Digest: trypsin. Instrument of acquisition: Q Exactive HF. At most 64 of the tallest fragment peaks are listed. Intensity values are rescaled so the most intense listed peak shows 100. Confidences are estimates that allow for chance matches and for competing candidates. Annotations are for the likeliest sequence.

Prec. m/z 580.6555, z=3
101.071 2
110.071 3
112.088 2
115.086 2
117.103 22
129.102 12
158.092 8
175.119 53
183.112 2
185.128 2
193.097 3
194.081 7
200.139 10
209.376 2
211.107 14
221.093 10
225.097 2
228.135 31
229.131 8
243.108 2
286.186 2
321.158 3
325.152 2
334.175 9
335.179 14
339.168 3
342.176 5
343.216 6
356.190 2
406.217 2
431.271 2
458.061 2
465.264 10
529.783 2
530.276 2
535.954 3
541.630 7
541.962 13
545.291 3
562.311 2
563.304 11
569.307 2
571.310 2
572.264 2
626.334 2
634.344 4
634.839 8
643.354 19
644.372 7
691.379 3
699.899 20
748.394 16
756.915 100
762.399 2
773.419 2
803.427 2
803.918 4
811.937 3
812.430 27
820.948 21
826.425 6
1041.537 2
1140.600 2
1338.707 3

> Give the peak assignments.
175.119: y1, 431.271: y3, 644.372: y5, 773.419: y6, 465.264: y7++, 529.783: y8++, 643.354: y10++, 699.899: y11++, 756.915: y12++, 820.948: y13++, 228.135: b2, 342.176: b3, 158.092: y1-NH3, 286.186: y2-NH3, 1041.537: y8-NH3, 1140.600: y9-NH3, 634.344: y10-H2O++, 634.839: y10-NH3++, 691.379: y11-NH3++, 748.394: y12-NH3++, 811.937: y13-H2O++, 812.430: y13-NH3++, 211.107: b2-NH3, 325.152: b3-NH3, 200.139: a2, 243.108: internal-QN, 356.190: internal-QNL, 101.071: imm. Q, 112.088: imm. R-NH3

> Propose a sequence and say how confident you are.
VQNLQVERENVQKR (0.99)